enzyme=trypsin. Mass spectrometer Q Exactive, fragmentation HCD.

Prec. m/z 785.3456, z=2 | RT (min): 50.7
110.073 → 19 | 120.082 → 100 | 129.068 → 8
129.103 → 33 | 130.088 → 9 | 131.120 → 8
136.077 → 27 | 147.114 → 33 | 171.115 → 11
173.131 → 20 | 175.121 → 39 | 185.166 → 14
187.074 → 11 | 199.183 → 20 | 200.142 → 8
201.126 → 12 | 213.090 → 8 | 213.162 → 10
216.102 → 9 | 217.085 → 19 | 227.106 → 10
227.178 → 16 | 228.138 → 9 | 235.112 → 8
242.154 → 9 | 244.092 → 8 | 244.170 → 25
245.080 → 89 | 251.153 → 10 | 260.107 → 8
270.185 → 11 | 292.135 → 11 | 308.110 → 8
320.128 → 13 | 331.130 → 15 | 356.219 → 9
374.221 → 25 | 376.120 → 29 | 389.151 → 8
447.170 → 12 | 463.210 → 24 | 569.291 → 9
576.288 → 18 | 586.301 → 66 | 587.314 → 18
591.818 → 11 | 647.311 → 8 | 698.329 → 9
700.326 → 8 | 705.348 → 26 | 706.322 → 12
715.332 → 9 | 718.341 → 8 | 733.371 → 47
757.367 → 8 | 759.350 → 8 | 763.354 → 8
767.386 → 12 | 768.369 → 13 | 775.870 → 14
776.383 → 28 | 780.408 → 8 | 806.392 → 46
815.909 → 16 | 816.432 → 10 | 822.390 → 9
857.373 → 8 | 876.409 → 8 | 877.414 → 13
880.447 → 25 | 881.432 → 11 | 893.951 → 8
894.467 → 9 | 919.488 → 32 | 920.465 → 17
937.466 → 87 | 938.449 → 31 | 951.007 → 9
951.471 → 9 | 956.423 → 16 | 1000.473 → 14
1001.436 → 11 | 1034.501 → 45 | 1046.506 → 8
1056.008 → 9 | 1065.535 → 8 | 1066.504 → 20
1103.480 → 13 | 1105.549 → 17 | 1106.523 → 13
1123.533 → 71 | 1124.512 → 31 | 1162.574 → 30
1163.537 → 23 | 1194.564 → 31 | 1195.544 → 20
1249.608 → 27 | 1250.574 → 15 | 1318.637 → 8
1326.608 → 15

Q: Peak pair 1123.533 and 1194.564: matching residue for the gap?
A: With a residue mass of 71.037, alanine (A) matches the gap of 71.031.

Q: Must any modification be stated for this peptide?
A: No, none to report.

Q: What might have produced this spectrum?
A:
#1 DEMAGEGFFPDQAR	secure

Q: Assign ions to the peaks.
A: 120.082 imm F | 175.121 y1 | 217.085 a2 | 245.080 b2 | 374.221 y3 | 376.120 b3 | 389.151 internal EMAG | 586.301 y5 | 733.371 y6 | 880.447 y7 | 937.466 y8 | 1066.504 y9 | 1123.533 y10 | 1194.564 y11